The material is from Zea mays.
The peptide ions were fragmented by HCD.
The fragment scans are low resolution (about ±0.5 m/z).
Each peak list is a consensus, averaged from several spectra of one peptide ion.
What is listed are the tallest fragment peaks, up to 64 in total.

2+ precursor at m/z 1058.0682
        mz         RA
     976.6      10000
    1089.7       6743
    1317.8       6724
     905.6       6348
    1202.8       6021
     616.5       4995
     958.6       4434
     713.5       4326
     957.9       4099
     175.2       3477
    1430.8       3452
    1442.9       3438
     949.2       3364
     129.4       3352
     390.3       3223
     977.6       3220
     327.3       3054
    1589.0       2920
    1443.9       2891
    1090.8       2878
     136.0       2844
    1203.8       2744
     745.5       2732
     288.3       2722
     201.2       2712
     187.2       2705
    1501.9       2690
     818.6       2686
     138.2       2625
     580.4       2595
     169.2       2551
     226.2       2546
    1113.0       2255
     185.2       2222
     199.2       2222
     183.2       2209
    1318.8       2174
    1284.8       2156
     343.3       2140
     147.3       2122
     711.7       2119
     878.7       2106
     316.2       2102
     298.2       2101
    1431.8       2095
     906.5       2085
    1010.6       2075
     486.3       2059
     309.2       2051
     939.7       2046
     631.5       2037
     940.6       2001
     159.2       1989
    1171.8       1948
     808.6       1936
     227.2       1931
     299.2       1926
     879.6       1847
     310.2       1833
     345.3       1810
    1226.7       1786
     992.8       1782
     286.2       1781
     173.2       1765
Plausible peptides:
1. SLPAGTSALDLLASSDLLSQR | 0.99
Modifications: none | Elemental formula: C90H155N25O33 | Explained intensity: 49% | Bond coverage: 14 of 20 | Order taken from the database: S1-L2, A4-T6, S15-D16, S19-Q20
Peak annotations: y1 175.2; y3 390.3; y5 616.5; y7 818.6; y8 905.6; y9 976.6; y10 1089.7; y11 1202.8; y12 1317.8; y13 1430.8; y14 1501.9; y15 1589.0; b2 201.2; b3 298.2; y2-NH3 286.2; y4-NH3 486.3; y6-H2O 713.5; b2-H2O 183.2; a2 173.2; y8 13C 906.5; y9 13C 977.6; y10 13C 1090.8; y11 13C 1203.8; y12 13C 1318.8; y13 13C 1431.8